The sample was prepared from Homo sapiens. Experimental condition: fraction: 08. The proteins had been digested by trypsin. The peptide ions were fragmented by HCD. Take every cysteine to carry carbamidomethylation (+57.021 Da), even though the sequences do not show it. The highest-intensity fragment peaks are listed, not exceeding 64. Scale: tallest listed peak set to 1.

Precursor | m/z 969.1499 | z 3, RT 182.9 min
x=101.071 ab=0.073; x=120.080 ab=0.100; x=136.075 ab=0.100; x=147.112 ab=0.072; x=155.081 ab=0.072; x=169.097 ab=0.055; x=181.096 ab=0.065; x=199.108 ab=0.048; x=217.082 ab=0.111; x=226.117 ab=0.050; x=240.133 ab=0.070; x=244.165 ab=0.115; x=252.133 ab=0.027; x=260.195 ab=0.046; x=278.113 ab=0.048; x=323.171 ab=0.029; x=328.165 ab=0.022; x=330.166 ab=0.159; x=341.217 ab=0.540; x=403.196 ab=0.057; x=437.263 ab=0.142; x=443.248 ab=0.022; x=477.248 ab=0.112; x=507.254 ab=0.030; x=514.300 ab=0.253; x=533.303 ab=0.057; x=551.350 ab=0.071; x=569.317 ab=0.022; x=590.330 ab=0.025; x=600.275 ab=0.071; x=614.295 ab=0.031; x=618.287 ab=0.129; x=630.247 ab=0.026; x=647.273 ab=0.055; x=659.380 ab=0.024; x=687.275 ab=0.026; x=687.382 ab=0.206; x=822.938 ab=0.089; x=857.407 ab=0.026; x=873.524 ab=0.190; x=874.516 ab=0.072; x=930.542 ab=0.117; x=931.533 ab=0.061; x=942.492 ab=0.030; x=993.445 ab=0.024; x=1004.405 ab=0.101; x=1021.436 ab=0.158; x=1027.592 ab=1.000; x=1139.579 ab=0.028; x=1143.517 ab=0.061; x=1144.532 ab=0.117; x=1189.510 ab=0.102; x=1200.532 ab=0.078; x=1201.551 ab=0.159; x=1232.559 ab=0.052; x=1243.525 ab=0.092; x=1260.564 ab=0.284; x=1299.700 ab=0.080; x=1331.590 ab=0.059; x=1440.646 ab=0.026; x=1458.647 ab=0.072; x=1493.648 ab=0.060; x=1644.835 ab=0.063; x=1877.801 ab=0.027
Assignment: GPQSNYGGPYPAAPTFGSQPGPPQPLPPK isolated at M+1 - 90%
Molecular formula: C134H194N34O39; Cleavages seen: 14 of 28; Species: Homo sapiens; Neutral mass: 2904.428 Da (M+1 peak); Stretches of unproven order: G1-P2, Q3-Y6, G7-Y10, P11-A12, P14-T15, G17-Q19, P22-Q24, P25-L26
What each peak is: 1027.592 y10, 341.217 y3, 1260.564 b13, 514.300 y10^2, 873.524 y8, 1021.436 b10, 437.263 y8^2, 618.287 internal PTFGSQ, 930.542 y9, 244.165 y2, 477.248 internal PGPPQ, 1189.510 b12, 1004.405 b10-NH3, 136.075 immonium Y, 120.080 immonium F, 1243.525 b13-NH3, 822.938 y16^2, 1299.700 y13, 101.071 immonium Q, 147.112 y1, 1458.647 b15, 155.081 b2, 551.350 y5, 240.133 internal PAA, 181.096 internal PT-H2O, 533.303 internal PPQPL, 403.196 internal YPAA, 169.097 internal PA, 647.273 b6, 1232.559 a13, 226.117 internal PQ, 199.108 internal PT, 278.113 internal NY, 942.492 y19^2, 323.171 internal PPQ, 252.133 internal PGP, 630.247 b6-NH3, 1440.646 b15-H2O, 687.275 b7-NH3, 993.445 a10